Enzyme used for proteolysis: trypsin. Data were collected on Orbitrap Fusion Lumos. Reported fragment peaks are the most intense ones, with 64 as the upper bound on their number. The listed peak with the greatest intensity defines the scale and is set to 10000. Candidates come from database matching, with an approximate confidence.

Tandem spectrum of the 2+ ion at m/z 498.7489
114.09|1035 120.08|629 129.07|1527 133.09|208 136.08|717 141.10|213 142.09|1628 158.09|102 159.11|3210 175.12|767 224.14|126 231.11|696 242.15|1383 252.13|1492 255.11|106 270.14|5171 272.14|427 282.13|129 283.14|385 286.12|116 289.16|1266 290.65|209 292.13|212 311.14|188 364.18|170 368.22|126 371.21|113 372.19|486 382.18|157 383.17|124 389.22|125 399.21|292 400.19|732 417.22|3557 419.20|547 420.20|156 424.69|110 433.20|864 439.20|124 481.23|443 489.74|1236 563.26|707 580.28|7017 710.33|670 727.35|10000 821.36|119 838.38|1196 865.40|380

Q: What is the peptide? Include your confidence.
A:
1) (+27.99)-LQFYQNR	good, 90%

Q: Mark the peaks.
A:
- a1+, 114.09
- imm(F), 120.08
- imm(Y), 136.08
- b1+, 142.09
- y1-NH3+, 158.09
- y1+, 175.12
- a2+, 242.15
- b2-H2O+, 252.13
- b2+, 270.14
- y2-NH3+, 272.14
- y4-NH3++, 282.13
- int(FY-CO), 283.14
- y2+, 289.16
- y4++, 290.65
- int(YQ), 292.13
- int(FY), 311.14
- y5++, 364.18
- a3+, 389.22
- b3-H2O+, 399.21
- int(QFY), 439.20
- parent-H2O++, 489.74
- y5-NH3+, 710.33
- y5+, 727.35
- y6-NH3+, 838.38

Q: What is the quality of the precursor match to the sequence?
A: Referenced to the computed m/z of 498.7485, the error is +0.8 ppm.

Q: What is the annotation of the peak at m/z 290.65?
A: m/z 290.65 is identified as y4++, representing the last 4 residues (YQNR), charge 2+.

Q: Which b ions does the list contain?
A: b1 and b2.

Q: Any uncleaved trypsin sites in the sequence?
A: There are none.